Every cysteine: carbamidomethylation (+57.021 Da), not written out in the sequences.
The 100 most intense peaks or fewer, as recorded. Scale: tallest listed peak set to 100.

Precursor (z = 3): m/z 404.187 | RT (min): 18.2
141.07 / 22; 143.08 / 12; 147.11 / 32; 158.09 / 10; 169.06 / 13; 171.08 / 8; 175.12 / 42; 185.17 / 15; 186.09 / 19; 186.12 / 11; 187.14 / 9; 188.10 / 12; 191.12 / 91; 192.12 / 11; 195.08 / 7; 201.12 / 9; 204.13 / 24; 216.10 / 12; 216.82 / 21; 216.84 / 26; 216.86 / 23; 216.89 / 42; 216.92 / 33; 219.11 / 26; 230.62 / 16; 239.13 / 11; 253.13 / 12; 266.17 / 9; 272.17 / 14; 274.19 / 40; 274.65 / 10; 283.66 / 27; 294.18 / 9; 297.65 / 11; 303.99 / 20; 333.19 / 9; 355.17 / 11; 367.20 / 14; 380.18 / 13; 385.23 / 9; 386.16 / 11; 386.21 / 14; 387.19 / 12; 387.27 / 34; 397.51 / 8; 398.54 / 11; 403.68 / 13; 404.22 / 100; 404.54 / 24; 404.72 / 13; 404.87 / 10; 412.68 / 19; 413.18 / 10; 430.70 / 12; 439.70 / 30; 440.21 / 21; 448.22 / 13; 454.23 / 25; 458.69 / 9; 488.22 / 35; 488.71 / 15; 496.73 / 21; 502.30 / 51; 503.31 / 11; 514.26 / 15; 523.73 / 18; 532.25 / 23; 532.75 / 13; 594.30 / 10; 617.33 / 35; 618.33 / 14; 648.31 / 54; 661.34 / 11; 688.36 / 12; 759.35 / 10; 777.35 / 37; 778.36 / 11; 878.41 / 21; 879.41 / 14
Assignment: FANTEGHSYGK - confident, 99%
Modifications: none | Calculated monoisotopic mass: 1209.5415 Da | Share of listed intensity explained: 35%
Fragment annotation: y1 at 147.11, y2-H2O at 186.12, a2 at 191.12, a2 13C at 192.12, y2 at 204.13, b2 at 219.11, y10(3+) at 355.17, y3 at 367.20, y7-H2O(2+) at 380.18, y8-H2O(2+) at 430.70, y8(2+) at 439.70, y8(2+) 13C at 440.21, y4 at 454.23, y9-NH3(2+) at 488.22, y9-NH3(2+) 13C at 488.71, y9(2+) at 496.73, y10-NH3(2+) at 523.73, y6 at 648.31, y7-H2O at 759.35, y7 at 777.35, y7 13C at 778.36, y8 at 878.41, y8 13C at 879.41
Looks chimeric with: HKQEADDIVR, 3+, precursor 404.21. Ions: y1 at 175.12, y2 at 274.19, y3 at 387.27, y4 at 502.30, b5 at 594.30, y5 at 617.33, y6 at 688.36

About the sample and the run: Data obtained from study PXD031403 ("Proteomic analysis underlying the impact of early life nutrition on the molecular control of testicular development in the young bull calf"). The material is from Bos taurus. Conditions of this sample: material: testes parenchyma. Digestion: trypsin. Fragmentation by HCD; spectra measured on Q Exactive.